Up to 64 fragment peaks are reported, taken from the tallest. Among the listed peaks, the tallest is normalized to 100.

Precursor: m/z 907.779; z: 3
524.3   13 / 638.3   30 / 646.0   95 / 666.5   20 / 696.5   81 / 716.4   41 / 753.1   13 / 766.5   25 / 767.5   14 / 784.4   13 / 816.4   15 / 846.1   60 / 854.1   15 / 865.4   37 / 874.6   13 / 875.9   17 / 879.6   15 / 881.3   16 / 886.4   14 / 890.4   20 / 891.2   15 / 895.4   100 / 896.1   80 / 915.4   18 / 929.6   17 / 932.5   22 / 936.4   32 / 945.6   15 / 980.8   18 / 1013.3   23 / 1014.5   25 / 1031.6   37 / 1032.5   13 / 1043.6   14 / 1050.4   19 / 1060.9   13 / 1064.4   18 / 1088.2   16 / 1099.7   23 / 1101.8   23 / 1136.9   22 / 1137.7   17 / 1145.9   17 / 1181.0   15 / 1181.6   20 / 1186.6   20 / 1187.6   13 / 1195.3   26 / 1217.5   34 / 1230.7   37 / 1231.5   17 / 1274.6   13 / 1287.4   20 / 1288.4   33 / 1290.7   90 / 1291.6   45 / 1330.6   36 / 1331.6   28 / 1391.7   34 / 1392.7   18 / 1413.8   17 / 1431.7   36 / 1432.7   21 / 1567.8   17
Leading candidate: TTWMNQAVVGEITPEQAVQNYVDK [very high]
Molecular formula: C119H185N31O40S | Calculated mass: 2720.3116 Da | Bonds covered: 16 of 23 | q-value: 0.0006 | Observed mass: 2720.315 Da
Peaks accounted for: 524.3: y4 | 638.3: y5 | 766.5: y6 | 865.4: y7 | 936.4: y8 | 1064.4: y9 | 1290.7: y11 | 646.0: y11++ | 1391.7: y12 | 696.5: y12++ | 753.1: y13++ | 846.1: y15++ | 895.4: y16++ | 980.8: y18++ | 1101.8: y20++ | 932.5: b8 | 1031.6: b9 | 1217.5: b11 | 1330.6: b12 | 1431.7: b13 | 716.4: b13++ | 1099.7: b20++ | 1181.0: b21++ | 1230.7: b22++ | 1288.4: b23++ | 886.4: y16-H2O++ | 816.4: b7-NH3 | 915.4: b8-NH3 | 1014.5: b9-NH3 | 767.5: y6 iso1 | 1032.5: b9 iso1 | 1291.6: y11 iso1 | 1331.6: b12 iso1 | 1392.7: y12 iso1 | 1432.7: b13 iso1

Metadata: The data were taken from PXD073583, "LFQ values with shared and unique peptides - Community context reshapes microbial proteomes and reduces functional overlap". Recorded for this sample: medium: YCFA medium. The protein sample was treated with trypsin for digestion. Fragmentation used: CID. Low-resolution MS/MS; allow 0.5 m/z on fragment masses.